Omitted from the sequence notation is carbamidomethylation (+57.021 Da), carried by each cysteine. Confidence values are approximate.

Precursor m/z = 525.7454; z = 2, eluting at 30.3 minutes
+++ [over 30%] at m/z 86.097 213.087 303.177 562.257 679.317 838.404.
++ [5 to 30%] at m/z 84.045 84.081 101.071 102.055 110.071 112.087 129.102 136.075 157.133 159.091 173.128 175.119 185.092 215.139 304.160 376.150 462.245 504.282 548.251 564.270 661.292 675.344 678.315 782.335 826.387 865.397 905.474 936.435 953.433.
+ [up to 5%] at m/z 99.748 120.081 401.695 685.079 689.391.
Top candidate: PDYLGSDQR
Confidence: high, 99%
Mods: none
Chemical formula: C44H67N13O17
Explained intensity: 63%
Bonds covered: 6 of 8
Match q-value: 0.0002
Source protein: 26S proteasome regulatory subunit 7 (G4V969)
Position in protein: 2-10
Stretches of unproven order: G5-D7
Ions assigned:
- 84.045: immonium Q-NH3
- 86.097: immonium L/I
- 101.071: immonium Q
- 112.087: immonium R-NH3
- 136.075: immonium Y
- 175.119: y1
- 185.092: a2
- 213.087: b2
- 303.177: y2
- 376.150: b3
- 562.257: y5
- 675.344: y6
- 838.404: y7
- 953.433: y8

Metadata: The sample was taken from Schistosoma mansoni. Sample conditions: material: esophageal fragment of adult worm; time: adult, 45 days after mouse infection. Proteins were cut into peptides with trypsin. Acquisition instrument: Q Exactive HF.